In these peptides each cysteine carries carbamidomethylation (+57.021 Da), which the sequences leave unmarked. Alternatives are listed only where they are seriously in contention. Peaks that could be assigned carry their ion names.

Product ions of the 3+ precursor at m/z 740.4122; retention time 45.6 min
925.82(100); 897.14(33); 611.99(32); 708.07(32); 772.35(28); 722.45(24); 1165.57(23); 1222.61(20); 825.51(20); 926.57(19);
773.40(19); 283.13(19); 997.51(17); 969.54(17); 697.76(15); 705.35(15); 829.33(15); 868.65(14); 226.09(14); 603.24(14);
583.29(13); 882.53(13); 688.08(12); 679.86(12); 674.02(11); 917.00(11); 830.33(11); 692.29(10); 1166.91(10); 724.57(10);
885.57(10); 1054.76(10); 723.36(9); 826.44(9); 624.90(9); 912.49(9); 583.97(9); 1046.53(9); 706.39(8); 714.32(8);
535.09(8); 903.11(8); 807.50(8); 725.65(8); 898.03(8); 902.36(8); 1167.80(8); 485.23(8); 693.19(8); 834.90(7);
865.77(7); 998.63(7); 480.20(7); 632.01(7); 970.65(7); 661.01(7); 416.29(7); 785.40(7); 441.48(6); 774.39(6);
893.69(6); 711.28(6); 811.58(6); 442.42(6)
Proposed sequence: unassigned

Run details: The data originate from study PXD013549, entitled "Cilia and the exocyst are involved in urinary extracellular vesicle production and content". The sample was obtained from Canis lupus familiaris. Conditions of this sample: strain: MDCK; material: extracellular vesicles from conditioned medium; medium: MEM with 5% exosome-depleted FBS; extract: ultracentrifugation pellet, tryptic digest. The proteins had been digested by trypsin. Note that the instrument was LTQ Orbitrap Elite. Fragments were measured at unit resolution, so match them within 0.5 m/z.